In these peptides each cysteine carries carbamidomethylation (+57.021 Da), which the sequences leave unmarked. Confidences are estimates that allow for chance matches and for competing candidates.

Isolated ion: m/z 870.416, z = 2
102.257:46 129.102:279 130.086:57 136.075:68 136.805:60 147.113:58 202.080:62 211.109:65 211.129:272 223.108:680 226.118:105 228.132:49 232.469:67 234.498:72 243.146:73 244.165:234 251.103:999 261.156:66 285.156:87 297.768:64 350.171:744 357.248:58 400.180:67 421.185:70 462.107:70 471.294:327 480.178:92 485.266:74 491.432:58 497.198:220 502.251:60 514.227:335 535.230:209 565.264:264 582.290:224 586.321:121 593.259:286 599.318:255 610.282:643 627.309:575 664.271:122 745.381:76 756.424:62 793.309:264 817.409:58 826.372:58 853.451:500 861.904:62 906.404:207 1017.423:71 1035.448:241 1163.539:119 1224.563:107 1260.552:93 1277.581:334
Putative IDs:
1. SYVINKEIEENCNK [0.99]
Mods: only the fixed ones
Elemental formula: C73H118N20O27S
Intensity explained: 47%
Bonds covered: 12 of 13
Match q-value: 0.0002
Protein match: Fis family transcriptional regulator (BN1095_340190, A0A031WGU9)
Measured neutral mass: 1738.817 Da
Explained peaks: y1+ 147.113 | y2+ 261.156 | y3+ 421.185 | y4+ 535.230 | y5+ 664.271 | y6+ 793.309 | y7+ 906.404 | y8+ 1035.448 | y9+ 1163.539 | y10+ 1277.581 | y12++ 745.381 | b2+ 251.103 | b3+ 350.171 | y1-H2O+ 129.102 | y1-NH3+ 130.086 | y2-H2O+ 243.146 | y8-H2O+ 1017.423 | y10-NH3+ 1260.552 | b7-NH3+ 817.409 | a2+ 223.108 | precursor-NH3++ 861.904 | internal IN 228.132 | imm. Y 136.075

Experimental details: The biological material was derived from Clostridioides difficile 630. Sample conditions: strain: 630; material: spores; extract: total spore proteins, urea 8 M. For digestion, trypsin was used. Acquisition: HCD on Q Exactive HF.